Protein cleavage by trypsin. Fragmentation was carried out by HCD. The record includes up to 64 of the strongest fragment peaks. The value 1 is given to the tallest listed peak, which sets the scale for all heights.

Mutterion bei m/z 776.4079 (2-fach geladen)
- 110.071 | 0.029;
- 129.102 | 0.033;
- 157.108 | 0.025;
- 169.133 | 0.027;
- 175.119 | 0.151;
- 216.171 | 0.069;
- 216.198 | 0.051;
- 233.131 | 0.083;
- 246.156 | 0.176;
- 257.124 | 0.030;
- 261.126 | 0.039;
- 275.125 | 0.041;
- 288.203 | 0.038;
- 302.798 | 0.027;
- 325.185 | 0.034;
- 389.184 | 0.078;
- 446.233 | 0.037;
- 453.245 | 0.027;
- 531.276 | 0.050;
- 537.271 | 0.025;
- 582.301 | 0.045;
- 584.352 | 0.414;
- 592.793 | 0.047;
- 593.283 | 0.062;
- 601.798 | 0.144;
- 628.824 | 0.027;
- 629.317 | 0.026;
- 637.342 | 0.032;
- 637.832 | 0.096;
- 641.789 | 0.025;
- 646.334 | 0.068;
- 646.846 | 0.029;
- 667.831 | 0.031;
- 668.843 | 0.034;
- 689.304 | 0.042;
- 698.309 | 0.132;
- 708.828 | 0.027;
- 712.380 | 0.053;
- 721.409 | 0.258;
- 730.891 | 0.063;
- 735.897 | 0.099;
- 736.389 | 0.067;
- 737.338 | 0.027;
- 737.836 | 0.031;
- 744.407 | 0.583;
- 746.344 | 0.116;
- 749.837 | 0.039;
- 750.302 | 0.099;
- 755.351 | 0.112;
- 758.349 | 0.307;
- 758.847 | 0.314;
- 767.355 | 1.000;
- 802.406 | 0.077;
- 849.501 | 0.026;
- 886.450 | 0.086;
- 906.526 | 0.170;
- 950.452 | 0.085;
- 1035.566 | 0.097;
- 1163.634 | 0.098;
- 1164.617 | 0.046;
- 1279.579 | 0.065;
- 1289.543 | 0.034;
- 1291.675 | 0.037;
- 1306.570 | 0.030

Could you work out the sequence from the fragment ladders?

Since the precursor at m/z 776.4079 has charge 2+, its neutral mass is 1550.801 Da.

The y-ion series, read from the C-terminus, with a start of 19.018 (water plus a proton):
y1 175.119: +156.101 = R
y2 288.203: +113.084 = L/I
y ion 584.352: +296.149 = a gap, left open
y ion 721.409: +137.057 = H
y ion 849.501: +128.092 = K
y ion 906.526: +57.025 = G
y ion 1035.566: +129.040 = E
y ion 1163.634: +128.068 = Q
y ion 1291.675: +128.041 = Q
Last y ion to whole peptide (MH+): 260.13 = possibly F + L/I, or L/I + M(+15.99), or P + Y

Reading the b ions from the N-terminus, with a proton (1.007) as the start:
b2 261.126: +260.119 = possibly L/I + M(+15.99), or P + Y
b3 389.184: +128.058 = Q

Combined: {260.119}QQEGKH{296.149}LR. These steps give only the mass of each gap. L = Leu or Ile.

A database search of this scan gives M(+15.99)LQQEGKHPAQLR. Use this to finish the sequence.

- M(+15.99)L: calculated 260.119, observed 260.119
- PAQ: calculated 296.148, observed 296.149
Its calculated mass is 1550.799 Da, and the precursor gives 1550.801.

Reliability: 0.99
Ions assigned:
110.07  imm(H)
157.11  y1-H2O
175.12  y1
233.13  a2
261.13  b2
288.20  y2
325.19  b3-CH4SO
389.18  b3
453.25  b4-CH4SO
584.35  y5
637.34  y11-H2O^2
637.83  y11-NH3^2
721.41  y6
744.41  precursor-CH4SO^2
849.50  y7
906.53  y8
950.45  b8-H2O
1035.57  y9
1163.63  y10
1291.68  y11